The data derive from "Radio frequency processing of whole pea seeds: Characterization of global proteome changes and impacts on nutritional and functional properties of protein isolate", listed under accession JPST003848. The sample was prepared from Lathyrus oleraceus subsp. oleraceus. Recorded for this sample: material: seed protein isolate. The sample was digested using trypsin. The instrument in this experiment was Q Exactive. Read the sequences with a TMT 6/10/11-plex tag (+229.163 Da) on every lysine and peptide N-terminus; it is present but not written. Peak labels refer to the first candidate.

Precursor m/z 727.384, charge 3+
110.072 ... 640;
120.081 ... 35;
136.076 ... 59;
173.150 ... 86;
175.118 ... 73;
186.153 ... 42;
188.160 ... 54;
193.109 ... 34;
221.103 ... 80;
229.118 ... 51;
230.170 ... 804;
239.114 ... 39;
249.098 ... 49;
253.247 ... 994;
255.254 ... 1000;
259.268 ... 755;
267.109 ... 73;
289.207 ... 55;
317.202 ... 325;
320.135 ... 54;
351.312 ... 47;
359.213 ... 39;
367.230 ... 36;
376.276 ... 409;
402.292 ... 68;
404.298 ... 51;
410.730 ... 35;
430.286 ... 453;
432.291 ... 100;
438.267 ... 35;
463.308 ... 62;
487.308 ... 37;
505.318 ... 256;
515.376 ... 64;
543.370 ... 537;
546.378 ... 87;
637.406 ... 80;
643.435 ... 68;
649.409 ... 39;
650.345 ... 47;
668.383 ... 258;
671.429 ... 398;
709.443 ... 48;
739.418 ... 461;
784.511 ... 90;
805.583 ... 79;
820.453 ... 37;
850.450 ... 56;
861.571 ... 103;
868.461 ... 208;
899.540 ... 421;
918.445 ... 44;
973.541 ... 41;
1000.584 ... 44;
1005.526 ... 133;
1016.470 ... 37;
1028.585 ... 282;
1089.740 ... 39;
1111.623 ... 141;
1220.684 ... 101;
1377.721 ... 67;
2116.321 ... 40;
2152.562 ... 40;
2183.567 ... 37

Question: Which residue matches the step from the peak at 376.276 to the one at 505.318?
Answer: Measured gap 129.042 versus residue mass 129.043: a match to glutamate (E).

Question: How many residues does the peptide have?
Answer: A total of 14 residues.

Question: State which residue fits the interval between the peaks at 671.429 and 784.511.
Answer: Measured gap 113.082 versus residue mass 113.084: a match to leucine or isoleucine (L/I).

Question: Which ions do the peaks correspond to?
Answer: 230.170 [cleaved tag] | 110.072 [imm(H)] | 543.370 [b3] | 739.418 [y4] | 430.286 [b2] | 899.540 [b6] | 376.276 [y1] | 671.429 [b4] | 317.202 [b1] | 1028.585 [b7] | 668.383 [y3] | 505.318 [y2] | 868.461 [y5] | 1111.623 [b8-CH4SO] | 1005.526 [y6] | 784.511 [b5] | 267.109 [internal HE] | 402.292 [a2] | 643.435 [a4] | 1377.721 [b10-CH4SO] | 515.376 [a3] | 136.076 [imm(Y)] | 850.450 [y5-H2O] | 289.207 [a1] | 229.118 [internal LD] | 249.098 [internal HE-H2O] | 1000.584 [a7] | 239.114 [internal HE-CO] | 487.308 [y2-H2O]

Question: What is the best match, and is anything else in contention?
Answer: SLIQLDEM[Oxidation]HEAYEK 99%

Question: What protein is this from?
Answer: Plant intracellular Ras-group- LRR protein 1 (KIW84_053441, A0A9D4WV31, Pisum sativum), residues 155 to 168.

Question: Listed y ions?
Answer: y1, y2, y3, y4, y5 and y6.

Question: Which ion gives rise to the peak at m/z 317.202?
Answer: The m/z 317.202 peak is b1, meaning the first residue (S), charge 1+.

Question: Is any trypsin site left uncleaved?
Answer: None were missed.